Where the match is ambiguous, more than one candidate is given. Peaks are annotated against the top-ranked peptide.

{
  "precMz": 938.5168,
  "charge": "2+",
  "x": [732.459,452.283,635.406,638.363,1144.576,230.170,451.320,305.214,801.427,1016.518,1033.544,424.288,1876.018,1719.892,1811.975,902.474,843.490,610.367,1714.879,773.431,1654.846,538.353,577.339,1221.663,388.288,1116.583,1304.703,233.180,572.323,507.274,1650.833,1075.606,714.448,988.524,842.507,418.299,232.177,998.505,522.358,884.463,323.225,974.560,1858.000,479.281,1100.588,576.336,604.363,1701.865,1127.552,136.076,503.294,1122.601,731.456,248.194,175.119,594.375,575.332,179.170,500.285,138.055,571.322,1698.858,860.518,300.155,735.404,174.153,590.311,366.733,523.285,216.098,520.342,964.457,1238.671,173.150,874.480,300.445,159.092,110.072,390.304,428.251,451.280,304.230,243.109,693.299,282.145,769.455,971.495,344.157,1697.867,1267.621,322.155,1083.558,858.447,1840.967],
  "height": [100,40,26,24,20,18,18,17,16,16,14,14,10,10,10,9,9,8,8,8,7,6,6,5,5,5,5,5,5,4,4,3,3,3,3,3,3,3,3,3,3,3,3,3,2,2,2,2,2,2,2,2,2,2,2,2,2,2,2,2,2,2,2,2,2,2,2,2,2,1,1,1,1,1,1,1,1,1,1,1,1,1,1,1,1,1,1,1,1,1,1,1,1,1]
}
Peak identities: y(1)+ +K(tmtpro) (451.32); y(2)+ +S (538.35); y(3)+ +P (635.41); y(4)+ +P (732.46); y(5)+ +Q (860.52); y(6)+ +N (974.56); y(7)+ +T (1075.61); y(8)+ +Y (1238.67); b(1)+ +(tmtpro)-F (452.28); b(2)+ +W (638.36); b(3)+ +Y (801.43); b(4)+ +T (902.47); b(5)+ +N (1016.52); b(6)+ +Q (1144.58); y(2)-H2O+ (520.34); y(4)-H2O+ (714.45); y(5)-H2O+ (842.51); y(5)-NH3+ (843.49); b(4)-H2O+ (884.46); b(5)-H2O+ (998.51); b(6)-NH3+ (1127.55); a(1)+ (424.29); a(2)+ (610.37); a(3)+ (773.43); a(4)+ (874.48); a(5)+ (988.52); a(6)+ (1116.58); parent+ (1876.02); internal TN (216.10); internal NQ (243.11); internal PPS (282.15); internal TNQ (344.16); Imm-Y (136.08); Imm-W (159.09); cleaved tag (305.21)
Best hit: (tmtpro)-FWYTNQPPSK(tmtpro)
Conf.: 0.99
PTMs: a TMTpro tag on the N-terminus and a TMTpro tag on K10; Molecular formula: C77[13C]14H132N16[15N]4O22; Calculated monoisotopic mass: 1875.0176 Da; Protein match: Transmembrane protein 182 (TMEM182, Q6ZP80); Order taken from the database: none

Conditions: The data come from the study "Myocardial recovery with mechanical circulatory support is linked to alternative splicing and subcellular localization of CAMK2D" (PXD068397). The sample was sourced from Homo sapiens. The proteins underwent trypsin digestion. The instrument in this experiment was Q Exactive HF-X. Multiply charged fragments may be listed at their singly charged m/z, since the data were charge-deconvoluted.